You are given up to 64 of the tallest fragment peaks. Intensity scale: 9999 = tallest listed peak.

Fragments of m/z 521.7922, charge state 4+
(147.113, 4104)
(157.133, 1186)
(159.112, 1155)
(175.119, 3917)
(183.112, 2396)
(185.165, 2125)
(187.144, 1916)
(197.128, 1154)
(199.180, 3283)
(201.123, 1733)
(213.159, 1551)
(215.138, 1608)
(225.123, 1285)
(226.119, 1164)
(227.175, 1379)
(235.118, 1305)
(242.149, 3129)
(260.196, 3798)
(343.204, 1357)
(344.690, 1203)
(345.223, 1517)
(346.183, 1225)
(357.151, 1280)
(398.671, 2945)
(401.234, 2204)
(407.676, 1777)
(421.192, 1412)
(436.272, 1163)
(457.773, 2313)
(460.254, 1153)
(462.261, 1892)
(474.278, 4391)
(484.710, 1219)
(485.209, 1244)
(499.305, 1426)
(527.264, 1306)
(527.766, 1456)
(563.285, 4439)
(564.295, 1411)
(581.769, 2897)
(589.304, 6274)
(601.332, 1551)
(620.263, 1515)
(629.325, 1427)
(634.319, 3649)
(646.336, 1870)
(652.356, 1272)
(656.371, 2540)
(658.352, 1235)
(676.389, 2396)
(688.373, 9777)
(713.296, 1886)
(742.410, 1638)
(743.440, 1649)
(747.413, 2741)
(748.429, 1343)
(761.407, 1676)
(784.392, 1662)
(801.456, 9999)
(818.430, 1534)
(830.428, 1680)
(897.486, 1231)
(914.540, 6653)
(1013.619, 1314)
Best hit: IQVKDSAQNSVIIVDKNGR
How sure: confident, 99%
Molecular formula: C88H154N28O30
Calculated monoisotopic mass: 2083.1386 Da
Mass error: +0.5 ppm
Backbone bonds with an ion: 9 of 18
Source protein: Transferrin receptor protein 1 (TFRC, P02786)
Location: 190-208
Neutral mass: 2083.140 Da
Residues the ladder does not order: I1-Q2, V3-A7, Q8-V11, N17-G18
Annotation:
(147.113, 4104) none
(157.133, 1186) none
(159.112, 1155) none
(175.119, 3917) y1
(183.112, 2396) none
(185.165, 2125) internal VI-CO
(187.144, 1916) none
(197.128, 1154) none
(199.180, 3283) internal II-CO
(201.123, 1733) none
(213.159, 1551) internal VI
(215.138, 1608) none
(225.123, 1285) b2-NH3
(226.119, 1164) none
(227.175, 1379) internal II
(235.118, 1305) none
(242.149, 3129) b2
(260.196, 3798) none
(343.204, 1357) none
(344.690, 1203) y6^2
(345.223, 1517) none
(346.183, 1225) y3
(357.151, 1280) none
(398.671, 2945) none
(401.234, 2204) y7^2
(407.676, 1777) none
(421.192, 1412) none
(436.272, 1163) none
(457.773, 2313) y8^2
(460.254, 1153) none
(462.261, 1892) none
(474.278, 4391) y4
(484.710, 1219) none
(485.209, 1244) none
(499.305, 1426) none
(527.264, 1306) b10-H2O^2
(527.766, 1456) b10-NH3^2
(563.285, 4439) none
(564.295, 1411) none
(581.769, 2897) none
(589.304, 6274) y5
(601.332, 1551) none
(620.263, 1515) none
(629.325, 1427) none
(634.319, 3649) none
(646.336, 1870) none
(652.356, 1272) none
(656.371, 2540) none
(658.352, 1235) none
(676.389, 2396) none
(688.373, 9777) y6
(713.296, 1886) none
(742.410, 1638) b7
(743.440, 1649) none
(747.413, 2741) none
(748.429, 1343) b14^2
(761.407, 1676) none
(784.392, 1662) none
(801.456, 9999) y7
(818.430, 1534) none
(830.428, 1680) none
(897.486, 1231) none
(914.540, 6653) y8
(1013.619, 1314) none

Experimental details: The biological material was derived from Homo sapiens. The sample: material: extracellular vesicles from monocyte-derived macrophages. For digestion, trypsin was used. Fragmentation | HCD.